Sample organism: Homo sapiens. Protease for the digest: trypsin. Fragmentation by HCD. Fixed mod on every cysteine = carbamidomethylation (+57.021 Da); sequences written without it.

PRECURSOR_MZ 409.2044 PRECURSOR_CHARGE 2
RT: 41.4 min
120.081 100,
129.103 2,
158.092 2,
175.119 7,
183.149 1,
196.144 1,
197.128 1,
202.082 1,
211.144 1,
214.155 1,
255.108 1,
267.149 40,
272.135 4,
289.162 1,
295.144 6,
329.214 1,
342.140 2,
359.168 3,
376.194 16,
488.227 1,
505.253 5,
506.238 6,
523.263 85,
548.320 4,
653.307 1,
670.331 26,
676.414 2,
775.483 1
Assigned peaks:
175.119 → y1
289.162 → y2
376.194 → y3
523.263 → y4
670.331 → y5
295.144 → b2
158.092 → y1-NH3
272.135 → y2-NH3
359.168 → y3-NH3
505.253 → y4-H2O
506.238 → y4-NH3
653.307 → y5-NH3
267.149 → a2
202.082 → internal SN
120.081 → imm. F
Best candidate: FFFSNR
Assignment confidence: 99%
Precursor mass error: +2.9 ppm
Backbone bonds with an ion: 5 of 5
Protein's organism: Homo sapiens
Neutral mass: 816.394 Da
Residues whose order the peaks leave open: none